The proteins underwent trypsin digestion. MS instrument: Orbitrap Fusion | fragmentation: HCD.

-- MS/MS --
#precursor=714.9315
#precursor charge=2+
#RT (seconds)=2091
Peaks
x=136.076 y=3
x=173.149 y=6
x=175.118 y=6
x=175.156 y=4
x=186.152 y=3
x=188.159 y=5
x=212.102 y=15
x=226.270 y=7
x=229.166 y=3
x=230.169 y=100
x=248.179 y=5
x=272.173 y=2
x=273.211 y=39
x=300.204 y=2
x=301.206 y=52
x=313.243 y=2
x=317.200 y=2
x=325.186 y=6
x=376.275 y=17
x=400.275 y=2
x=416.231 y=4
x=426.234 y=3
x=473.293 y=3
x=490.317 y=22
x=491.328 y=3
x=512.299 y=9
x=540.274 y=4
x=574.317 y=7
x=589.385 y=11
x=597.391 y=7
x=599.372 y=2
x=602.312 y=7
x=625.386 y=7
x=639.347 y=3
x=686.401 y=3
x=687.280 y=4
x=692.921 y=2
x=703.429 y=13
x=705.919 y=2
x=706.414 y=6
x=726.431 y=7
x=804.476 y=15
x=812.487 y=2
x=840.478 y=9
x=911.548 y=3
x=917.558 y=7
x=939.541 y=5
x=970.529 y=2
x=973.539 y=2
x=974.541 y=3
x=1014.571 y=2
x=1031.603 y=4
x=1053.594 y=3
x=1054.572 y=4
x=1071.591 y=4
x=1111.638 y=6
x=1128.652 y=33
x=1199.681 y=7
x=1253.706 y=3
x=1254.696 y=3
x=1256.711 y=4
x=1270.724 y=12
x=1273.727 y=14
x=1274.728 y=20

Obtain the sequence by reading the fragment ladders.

The neutral mass calculated from the precursor m/z 714.9315 and charge 2+ is 1427.848 Da.

y ions, from the C-terminus, starting at water plus a proton (19.018):
y1 376.275: +357.257 = K(+229.16)
y2 490.317: +114.042 = N
y3 589.385: +99.068 = V
y4 703.429: +114.044 = N
y5 804.476: +101.047 = T
y6 917.558: +113.082 = L/I
y7 1031.603: +114.045 = N
y8 1128.652: +97.049 = P
End of the y ladder to MH+: 300.20 = A with the terminal +229.16

From the N-terminus, the b series, with one proton (1.007) as its origin:
b1 301.206: +300.199 = A with the terminal +229.16
b3 512.299: +211.093 = tentatively N + P, order unknown
b4 625.386: +113.087 = L/I
b5 726.431: +101.045 = T
b6 840.478: +114.047 = N
b7 939.541: +99.063 = V
b8 1053.594: +114.053 = N
From the final b ion to the full peptide (MH+, water subtracted): 357.25 = K(+229.16)

The peptide (+229.16)-APNLTNVNK(+229.16) is the match, with a theoretical mass of 1427.850 Da. Telling L from I takes more than these masses.

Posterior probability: 0.99
Labelled peaks: int PN 212.10 | intact tag 230.17 | a1 273.21 | b1 301.21 | int PNL 325.19 | y1 376.28 | int PNLT 426.23 | y2-NH3 473.29 | y2 490.32 | b3 512.30 | int PNLTN 540.27 | y3 589.39 | a4 597.39 | b4 625.39 | int PNLTNV 639.35 | y4-NH3 686.40 | y4 703.43 | parent-H2O 2+ 705.92 | parent-NH3 2+ 706.41 | b5 726.43 | y5 804.48 | b6 840.48 | a7 911.55 | y6 917.56 | b7 939.54 | y7-NH3 1014.57 | y7 1031.60 | b8 1053.59 | y8-NH3 1111.64 | y8 1128.65